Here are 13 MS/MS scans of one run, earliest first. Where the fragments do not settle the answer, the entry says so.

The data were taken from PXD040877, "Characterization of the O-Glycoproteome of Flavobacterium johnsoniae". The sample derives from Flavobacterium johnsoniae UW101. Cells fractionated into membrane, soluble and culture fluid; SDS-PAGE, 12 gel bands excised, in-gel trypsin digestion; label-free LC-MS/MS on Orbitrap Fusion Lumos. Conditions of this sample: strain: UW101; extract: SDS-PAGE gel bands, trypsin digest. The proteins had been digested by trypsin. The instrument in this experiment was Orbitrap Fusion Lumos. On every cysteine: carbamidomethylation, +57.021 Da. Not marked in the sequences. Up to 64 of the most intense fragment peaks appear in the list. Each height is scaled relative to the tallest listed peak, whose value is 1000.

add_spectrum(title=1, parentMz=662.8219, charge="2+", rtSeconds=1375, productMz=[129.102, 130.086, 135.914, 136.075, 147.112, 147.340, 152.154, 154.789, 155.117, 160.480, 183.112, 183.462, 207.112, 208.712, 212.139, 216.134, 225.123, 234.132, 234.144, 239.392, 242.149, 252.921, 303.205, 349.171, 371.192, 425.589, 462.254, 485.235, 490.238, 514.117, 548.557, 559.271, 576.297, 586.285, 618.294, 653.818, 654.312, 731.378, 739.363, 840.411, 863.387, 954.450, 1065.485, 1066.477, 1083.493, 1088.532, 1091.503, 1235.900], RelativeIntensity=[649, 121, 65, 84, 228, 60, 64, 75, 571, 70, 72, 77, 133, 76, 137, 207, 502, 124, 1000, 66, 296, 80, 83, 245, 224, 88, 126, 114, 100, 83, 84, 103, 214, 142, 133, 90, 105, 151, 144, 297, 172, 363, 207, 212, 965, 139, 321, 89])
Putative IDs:
1. [+26.0157]-SKENTYNLDSK - 90%
Annotation:
m/z 147.112: y1
m/z 234.144: y2
m/z 349.171: y3
m/z 462.254: y4
m/z 576.297: y5
m/z 739.363: y6
m/z 840.411: y7
m/z 954.450: y8
m/z 1083.493: y9
m/z 242.149: b2
m/z 371.192: b3
m/z 485.235: b4
m/z 586.285: b5
m/z 863.387: b7
m/z 1091.503: b9
m/z 129.102: y1-H2O
m/z 130.086: y1-NH3
m/z 216.134: y2-H2O
m/z 559.271: y5-NH3
m/z 1065.485: y9-H2O
m/z 225.123: b2-NH3
m/z 653.818: p-H2O^2+
m/z 654.312: p-NH3^2+
m/z 136.075: Y immonium

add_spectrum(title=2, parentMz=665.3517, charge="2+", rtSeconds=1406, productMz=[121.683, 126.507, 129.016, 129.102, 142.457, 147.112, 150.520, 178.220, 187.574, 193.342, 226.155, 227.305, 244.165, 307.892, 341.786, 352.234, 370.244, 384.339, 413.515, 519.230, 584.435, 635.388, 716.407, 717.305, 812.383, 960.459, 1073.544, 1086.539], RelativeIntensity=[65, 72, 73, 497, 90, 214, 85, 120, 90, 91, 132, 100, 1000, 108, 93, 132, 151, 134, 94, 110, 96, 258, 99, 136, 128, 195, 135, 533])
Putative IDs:
1. KQIGDGTGTLDPK - 90%
Annotation:
m/z 147.112: y1
m/z 244.165: y2
m/z 960.459: y10
m/z 1073.544: y11
m/z 370.244: b3
m/z 1086.539: b11
m/z 129.102: y1-H2O
m/z 226.155: y2-H2O
m/z 352.234: b3-H2O

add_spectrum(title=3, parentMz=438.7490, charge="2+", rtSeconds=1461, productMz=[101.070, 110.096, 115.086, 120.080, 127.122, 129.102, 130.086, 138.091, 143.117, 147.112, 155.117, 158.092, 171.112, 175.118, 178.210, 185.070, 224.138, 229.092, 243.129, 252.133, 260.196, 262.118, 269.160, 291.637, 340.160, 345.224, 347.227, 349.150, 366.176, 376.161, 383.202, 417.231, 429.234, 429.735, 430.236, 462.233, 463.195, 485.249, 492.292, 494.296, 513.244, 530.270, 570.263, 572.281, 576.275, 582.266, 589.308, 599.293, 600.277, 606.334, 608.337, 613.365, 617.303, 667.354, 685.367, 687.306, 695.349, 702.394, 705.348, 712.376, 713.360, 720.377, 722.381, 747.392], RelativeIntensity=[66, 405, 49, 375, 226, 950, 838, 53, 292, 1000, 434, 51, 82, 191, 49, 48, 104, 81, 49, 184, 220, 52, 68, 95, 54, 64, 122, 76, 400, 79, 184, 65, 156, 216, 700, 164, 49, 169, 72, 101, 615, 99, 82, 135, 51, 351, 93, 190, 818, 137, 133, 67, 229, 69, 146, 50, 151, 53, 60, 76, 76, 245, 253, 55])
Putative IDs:
1. [+26.0157]-KNNFSLK - 90%
Annotation:
m/z 147.112: y1
m/z 260.196: y2
m/z 347.227: y3
m/z 494.296: y4
m/z 608.337: y5
m/z 722.381: y6
m/z 155.117: b1
m/z 269.160: b2
m/z 383.202: b3
m/z 530.270: b4
m/z 617.303: b5
m/z 129.102: y1-H2O
m/z 130.086: y1-NH3
m/z 705.348: y6-NH3
m/z 252.133: b2-NH3
m/z 366.176: b3-NH3
m/z 513.244: b4-NH3
m/z 599.293: b5-H2O
m/z 600.277: b5-NH3
m/z 712.376: b6-H2O
m/z 713.360: b6-NH3
m/z 127.122: a1
m/z 589.308: a5
m/z 430.236: p-NH3^2+
m/z 229.092: internal NN
m/z 262.118: internal NF
m/z 349.150: internal NFS
m/z 376.161: internal NNF
m/z 462.233: internal NFSL
m/z 463.195: internal NNFS
m/z 120.080: F immonium

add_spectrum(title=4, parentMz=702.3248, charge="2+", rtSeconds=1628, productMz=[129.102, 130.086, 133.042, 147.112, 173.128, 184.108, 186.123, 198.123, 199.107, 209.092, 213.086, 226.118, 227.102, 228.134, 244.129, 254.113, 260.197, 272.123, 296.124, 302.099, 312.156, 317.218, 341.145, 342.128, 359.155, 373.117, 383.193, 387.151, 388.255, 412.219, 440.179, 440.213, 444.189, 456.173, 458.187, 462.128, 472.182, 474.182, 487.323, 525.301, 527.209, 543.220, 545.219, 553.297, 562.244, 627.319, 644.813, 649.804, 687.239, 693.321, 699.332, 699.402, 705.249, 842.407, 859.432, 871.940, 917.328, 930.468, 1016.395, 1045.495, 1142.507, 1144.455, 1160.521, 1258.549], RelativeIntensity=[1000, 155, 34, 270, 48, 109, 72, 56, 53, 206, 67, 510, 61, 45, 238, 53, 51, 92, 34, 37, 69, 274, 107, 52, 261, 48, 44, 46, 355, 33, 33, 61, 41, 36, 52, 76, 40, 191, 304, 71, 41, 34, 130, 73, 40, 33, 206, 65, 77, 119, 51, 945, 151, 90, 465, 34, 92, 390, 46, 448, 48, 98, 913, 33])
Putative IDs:
1. DKDDACPDVAGLK - 99%
Annotation:
m/z 147.112: y1
m/z 260.197: y2
m/z 317.218: y3
m/z 388.255: y4
m/z 487.323: y5
m/z 699.402: y7
m/z 859.432: y8
m/z 930.468: y9
m/z 1045.495: y10
m/z 1160.521: y11
m/z 644.813: y12^2+
m/z 244.129: b2
m/z 359.155: b3
m/z 474.182: b4
m/z 545.219: b5
m/z 705.249: b6
m/z 917.328: b8
m/z 1016.395: b9
m/z 1144.455: b11
m/z 129.102: y1-H2O
m/z 130.086: y1-NH3
m/z 842.407: y8-NH3
m/z 1142.507: y11-H2O
m/z 226.118: b2-H2O
m/z 227.102: b2-NH3
m/z 341.145: b3-H2O
m/z 342.128: b3-NH3
m/z 456.173: b4-H2O
m/z 527.209: b5-H2O
m/z 687.239: b6-H2O
m/z 693.321: p-H2O^2+
m/z 213.086: internal PD
m/z 228.134: internal VAG
m/z 302.099: internal DDA
m/z 312.156: internal PDV
m/z 373.117: internal CPD
m/z 383.193: internal PDVA
m/z 440.213: internal PDVAG
m/z 462.128: internal DDAC
m/z 472.182: internal CPDV
m/z 553.297: internal PDVAGL
m/z 133.042: C(cam) immonium

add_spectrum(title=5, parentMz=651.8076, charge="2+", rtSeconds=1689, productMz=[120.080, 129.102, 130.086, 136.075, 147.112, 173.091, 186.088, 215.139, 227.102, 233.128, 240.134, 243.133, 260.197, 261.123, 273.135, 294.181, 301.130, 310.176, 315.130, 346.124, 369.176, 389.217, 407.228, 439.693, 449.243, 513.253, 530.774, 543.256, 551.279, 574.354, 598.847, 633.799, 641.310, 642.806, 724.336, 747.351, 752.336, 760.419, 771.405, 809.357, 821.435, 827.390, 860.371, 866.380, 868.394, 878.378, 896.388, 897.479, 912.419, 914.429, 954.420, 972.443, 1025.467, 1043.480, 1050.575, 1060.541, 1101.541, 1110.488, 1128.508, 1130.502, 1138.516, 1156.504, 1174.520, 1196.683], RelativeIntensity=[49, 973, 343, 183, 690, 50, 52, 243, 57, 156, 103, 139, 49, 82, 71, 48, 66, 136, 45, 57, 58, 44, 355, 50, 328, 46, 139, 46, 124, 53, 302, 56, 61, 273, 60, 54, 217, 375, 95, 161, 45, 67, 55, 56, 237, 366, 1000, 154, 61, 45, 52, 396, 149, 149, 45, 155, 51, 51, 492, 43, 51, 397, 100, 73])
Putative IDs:
1. [+42.0106]-GGYRFEGSPYK - 65%
2. another sequence or form - 35%
Annotation:
m/z 147.112: y1
m/z 310.176: y2
m/z 407.228: y3
m/z 551.279: y5
m/z 827.390: y7
m/z 752.336: b6
m/z 809.357: b7
m/z 896.388: b8
m/z 1156.504: b10
m/z 129.102: y1-H2O
m/z 130.086: y1-NH3
m/z 389.217: y3-H2O
m/z 878.378: b8-H2O
m/z 439.693: b8-H2O^2+
m/z 724.336: a6
m/z 868.394: a8
m/z 1128.508: a10
m/z 642.806: p-H2O^2+
m/z 233.128: internal PY-CO
m/z 261.123: internal PY
m/z 120.080: F immonium
m/z 136.075: Y immonium

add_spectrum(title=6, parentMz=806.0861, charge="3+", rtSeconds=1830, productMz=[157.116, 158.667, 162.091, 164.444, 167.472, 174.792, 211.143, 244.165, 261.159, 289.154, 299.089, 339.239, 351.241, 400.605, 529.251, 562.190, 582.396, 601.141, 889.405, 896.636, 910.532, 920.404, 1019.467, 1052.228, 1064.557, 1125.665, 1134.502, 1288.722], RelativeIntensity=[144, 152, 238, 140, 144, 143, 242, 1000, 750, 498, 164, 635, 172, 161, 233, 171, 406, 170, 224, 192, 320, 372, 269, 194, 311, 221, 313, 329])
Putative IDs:
1. [+26.0157]-VYADKDGNPAAYSKDNVPLKPK - 35%
2. another sequence or form - 65%
Annotation:
m/z 244.165: y2
m/z 582.396: y5
m/z 910.532: y8
m/z 1125.665: y10
m/z 1288.722: y11
m/z 1064.557: y20^2+
m/z 289.154: b2
m/z 889.405: b8
m/z 529.251: b10^2+
m/z 261.159: a2
m/z 211.143: internal PL
m/z 339.239: internal PLK

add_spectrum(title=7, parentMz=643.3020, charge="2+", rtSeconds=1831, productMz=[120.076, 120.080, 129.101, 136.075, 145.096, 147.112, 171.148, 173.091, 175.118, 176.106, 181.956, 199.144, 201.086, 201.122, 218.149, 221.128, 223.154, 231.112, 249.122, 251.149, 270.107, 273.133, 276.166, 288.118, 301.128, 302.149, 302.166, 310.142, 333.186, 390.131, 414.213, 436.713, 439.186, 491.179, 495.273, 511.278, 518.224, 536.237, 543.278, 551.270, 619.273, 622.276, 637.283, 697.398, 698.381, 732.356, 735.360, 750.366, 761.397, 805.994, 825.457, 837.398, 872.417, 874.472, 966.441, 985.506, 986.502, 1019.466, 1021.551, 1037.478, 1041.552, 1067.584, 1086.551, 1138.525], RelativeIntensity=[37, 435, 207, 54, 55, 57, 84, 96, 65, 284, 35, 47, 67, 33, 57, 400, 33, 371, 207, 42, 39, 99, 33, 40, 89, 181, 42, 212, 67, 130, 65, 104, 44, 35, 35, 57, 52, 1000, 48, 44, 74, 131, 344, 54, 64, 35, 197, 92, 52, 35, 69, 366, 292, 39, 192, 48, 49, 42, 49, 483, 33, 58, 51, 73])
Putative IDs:
1. FTAESITPEM[+31.9898]K - 90%
Annotation:
m/z 147.112: y1
m/z 310.142: y2
m/z 439.186: y3
m/z 637.283: y5
m/z 837.398: y7
m/z 966.441: y8
m/z 1037.478: y9
m/z 1138.525: y10
m/z 249.122: b2
m/z 536.237: b5
m/z 750.366: b7
m/z 129.101: y1-H2O
m/z 619.273: y5-H2O
m/z 1019.466: y9-H2O
m/z 231.112: b2-H2O
m/z 302.149: b3-H2O
m/z 518.224: b5-H2O
m/z 732.356: b7-H2O
m/z 221.128: a2
m/z 145.096: internal TA-CO
m/z 173.091: internal TA
m/z 201.086: internal AE
m/z 201.122: internal SI
m/z 270.107: internal AES-H2O
m/z 288.118: internal AES
m/z 390.131: internal PEM[+31.9898]
m/z 491.179: internal TPEM[+31.9898]
m/z 120.080: F immonium

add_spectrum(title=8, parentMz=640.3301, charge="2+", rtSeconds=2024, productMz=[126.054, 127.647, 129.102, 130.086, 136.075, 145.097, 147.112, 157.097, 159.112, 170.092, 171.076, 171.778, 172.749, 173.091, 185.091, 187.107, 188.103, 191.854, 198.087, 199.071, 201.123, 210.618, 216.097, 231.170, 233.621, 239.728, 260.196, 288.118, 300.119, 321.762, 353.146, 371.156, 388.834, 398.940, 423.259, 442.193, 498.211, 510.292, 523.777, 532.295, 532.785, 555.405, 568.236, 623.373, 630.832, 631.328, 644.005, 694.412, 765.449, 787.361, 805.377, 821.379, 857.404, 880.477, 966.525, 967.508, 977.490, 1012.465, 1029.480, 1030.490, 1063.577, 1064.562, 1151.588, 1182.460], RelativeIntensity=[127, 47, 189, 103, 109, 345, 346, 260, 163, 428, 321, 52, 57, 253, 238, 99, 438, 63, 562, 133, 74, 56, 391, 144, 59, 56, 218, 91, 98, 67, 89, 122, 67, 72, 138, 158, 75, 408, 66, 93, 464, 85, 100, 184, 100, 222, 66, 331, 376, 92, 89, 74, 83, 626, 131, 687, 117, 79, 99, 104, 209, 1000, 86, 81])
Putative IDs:
1. QSPSN[+0.9840]AALSYIK - 99%
Annotation:
m/z 147.112: y1
m/z 260.196: y2
m/z 423.259: y3
m/z 510.292: y4
m/z 623.373: y5
m/z 694.412: y6
m/z 765.449: y7
m/z 880.477: y8
m/z 967.508: y9
m/z 1064.562: y10
m/z 532.785: y10^2+
m/z 1151.588: y11
m/z 216.097: b2
m/z 857.404: b9
m/z 129.102: y1-H2O
m/z 130.086: y1-NH3
m/z 523.777: y10-H2O^2+
m/z 198.087: b2-H2O
m/z 199.071: b2-NH3
m/z 568.236: b6-H2O
m/z 188.103: a2
m/z 631.328: p-H2O^2+
m/z 157.097: internal SP-CO
m/z 185.091: internal SP
m/z 201.123: internal LS
m/z 300.119: internal PSN[+0.9840]
m/z 371.156: internal PSN[+0.9840]A
m/z 442.193: internal PSN[+0.9840]AA
m/z 136.075: Y immonium

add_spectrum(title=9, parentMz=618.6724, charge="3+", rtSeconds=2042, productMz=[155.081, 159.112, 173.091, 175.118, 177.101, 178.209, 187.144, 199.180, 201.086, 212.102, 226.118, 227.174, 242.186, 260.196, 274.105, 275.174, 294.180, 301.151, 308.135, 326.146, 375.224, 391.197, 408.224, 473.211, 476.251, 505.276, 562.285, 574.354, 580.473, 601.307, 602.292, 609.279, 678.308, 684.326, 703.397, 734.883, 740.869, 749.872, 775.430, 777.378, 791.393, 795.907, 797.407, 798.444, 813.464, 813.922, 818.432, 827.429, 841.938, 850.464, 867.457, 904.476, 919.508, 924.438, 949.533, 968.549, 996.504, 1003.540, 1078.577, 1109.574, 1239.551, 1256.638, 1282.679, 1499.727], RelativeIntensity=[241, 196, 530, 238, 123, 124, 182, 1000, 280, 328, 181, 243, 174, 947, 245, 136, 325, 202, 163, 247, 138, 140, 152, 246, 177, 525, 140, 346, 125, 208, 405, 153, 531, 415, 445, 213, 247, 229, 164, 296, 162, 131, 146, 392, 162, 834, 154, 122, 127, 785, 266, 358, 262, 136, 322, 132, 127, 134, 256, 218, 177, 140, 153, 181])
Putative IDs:
1. IIKSEGFEVFEAKDLK picked at isotope +1 - 99%
Annotation:
m/z 260.196: y2
m/z 375.224: y3
m/z 574.354: y5
m/z 703.397: y6
m/z 850.464: y7
m/z 949.533: y8
m/z 1078.577: y9
m/z 749.872: y13^2+
m/z 813.922: y14^2+
m/z 227.174: b2
m/z 775.430: b7
m/z 904.476: b8
m/z 1003.540: b9
m/z 797.407: b14^2+
m/z 242.186: y2-H2O
m/z 740.869: y13-H2O^2+
m/z 199.180: a2
m/z 476.251: internal FEAK

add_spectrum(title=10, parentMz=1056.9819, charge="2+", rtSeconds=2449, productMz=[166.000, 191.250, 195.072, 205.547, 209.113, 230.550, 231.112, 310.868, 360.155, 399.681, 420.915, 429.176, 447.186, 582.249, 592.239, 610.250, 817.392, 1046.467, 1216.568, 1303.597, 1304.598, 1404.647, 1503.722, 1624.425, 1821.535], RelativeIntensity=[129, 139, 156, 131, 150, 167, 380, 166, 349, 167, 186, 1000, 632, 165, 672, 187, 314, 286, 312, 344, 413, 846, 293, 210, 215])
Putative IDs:
1. [+26.0157]-FGESYVTSGINDQTHFER - 90%
Annotation:
m/z 817.392: y6
m/z 1046.467: y8
m/z 1216.568: y10
m/z 1303.597: y11
m/z 1404.647: y12
m/z 1503.722: y13
m/z 231.112: b2
m/z 360.155: b3
m/z 447.186: b4
m/z 610.250: b5
m/z 429.176: b4-H2O
m/z 592.239: b5-H2O
m/z 1304.598: y11 iso1

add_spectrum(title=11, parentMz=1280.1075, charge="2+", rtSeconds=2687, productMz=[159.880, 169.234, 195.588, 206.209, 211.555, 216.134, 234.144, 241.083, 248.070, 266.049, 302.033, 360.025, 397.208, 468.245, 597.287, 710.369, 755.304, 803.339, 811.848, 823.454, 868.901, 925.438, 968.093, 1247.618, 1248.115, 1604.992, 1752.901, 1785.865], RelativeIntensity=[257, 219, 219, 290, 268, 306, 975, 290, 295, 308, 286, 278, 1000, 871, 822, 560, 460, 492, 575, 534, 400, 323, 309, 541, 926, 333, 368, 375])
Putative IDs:
1. DLM[+15.9949]TNSDTDRETN[+0.9840]LLLLEAYSK - 45%
2. DLM[+15.9949]TN[+0.9840]SDTDRETNLLLLEAYSK - 40%
3. DLM[+15.9949]TNSDTDRETNLLLLEAYSK picked at isotope +1 - 5%
The extra dalton could be deamidation or an isotope peak.
Annotation, assuming the first:
m/z 234.144: y2
m/z 397.208: y3
m/z 468.245: y4
m/z 597.287: y5
m/z 710.369: y6
m/z 823.454: y7
m/z 216.134: y2-H2O
m/z 803.339: b14-H2O^2+
m/z 1248.115: p-CH4SO^2+

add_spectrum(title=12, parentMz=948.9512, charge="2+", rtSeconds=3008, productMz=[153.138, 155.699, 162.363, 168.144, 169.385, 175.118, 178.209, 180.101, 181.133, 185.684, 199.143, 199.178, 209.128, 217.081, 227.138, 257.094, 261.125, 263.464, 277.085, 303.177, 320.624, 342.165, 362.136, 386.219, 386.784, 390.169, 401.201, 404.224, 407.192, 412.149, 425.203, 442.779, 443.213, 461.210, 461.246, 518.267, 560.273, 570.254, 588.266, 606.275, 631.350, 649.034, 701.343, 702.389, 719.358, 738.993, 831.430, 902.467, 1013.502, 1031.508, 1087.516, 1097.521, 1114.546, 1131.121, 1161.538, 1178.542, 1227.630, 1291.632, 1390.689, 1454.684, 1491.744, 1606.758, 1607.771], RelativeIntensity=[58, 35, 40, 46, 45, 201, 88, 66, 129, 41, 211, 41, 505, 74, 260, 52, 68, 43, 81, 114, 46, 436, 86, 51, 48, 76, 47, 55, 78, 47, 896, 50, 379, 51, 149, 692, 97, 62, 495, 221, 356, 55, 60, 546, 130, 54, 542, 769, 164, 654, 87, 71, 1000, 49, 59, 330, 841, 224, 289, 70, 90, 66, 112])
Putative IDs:
1. [+42.0106]-LADTYLM[+15.9949]EAEALGGTGAR - 90%
Annotation:
m/z 175.118: y1
m/z 303.177: y3
m/z 404.224: y4
m/z 461.246: y5
m/z 518.267: y6
m/z 631.350: y7
m/z 702.389: y8
m/z 831.430: y9
m/z 902.467: y10
m/z 1031.508: y11
m/z 1178.542: y12
m/z 1291.632: y13
m/z 1454.684: y14
m/z 227.138: b2
m/z 342.165: b3
m/z 443.213: b4
m/z 606.275: b5
m/z 719.358: b6
m/z 1013.502: y11-H2O
m/z 1114.546: y12-CH4SO
m/z 1227.630: y13-CH4SO
m/z 1390.689: y14-CH4SO
m/z 1491.744: y15-CH4SO
m/z 1606.758: y16-CH4SO
m/z 209.128: b2-H2O
m/z 425.203: b4-H2O
m/z 588.266: b5-H2O
m/z 701.343: b6-H2O
m/z 199.143: a2
m/z 217.081: internal DT
m/z 261.125: internal LM[+15.9949]
m/z 277.085: internal M[+15.9949]E
m/z 390.169: internal LM[+15.9949]E
m/z 1607.771: y16-CH4SO iso1

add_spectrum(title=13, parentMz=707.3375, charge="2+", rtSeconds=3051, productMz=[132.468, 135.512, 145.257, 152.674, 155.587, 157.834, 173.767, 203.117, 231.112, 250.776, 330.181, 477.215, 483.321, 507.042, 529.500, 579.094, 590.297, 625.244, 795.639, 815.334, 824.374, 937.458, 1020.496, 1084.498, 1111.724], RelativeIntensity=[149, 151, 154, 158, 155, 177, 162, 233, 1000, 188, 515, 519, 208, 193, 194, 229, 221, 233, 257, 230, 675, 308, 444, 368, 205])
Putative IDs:
1. [+26.0157]-FGVM[+15.9949]LVNDDSFK - 40%
2. another sequence or form - 60%
Annotation:
m/z 824.374: y7
m/z 937.458: y8
m/z 1084.498: y9
m/z 231.112: b2
m/z 330.181: b3
m/z 477.215: b4
m/z 590.297: b5
m/z 1020.496: y9-CH4SO
m/z 203.117: a2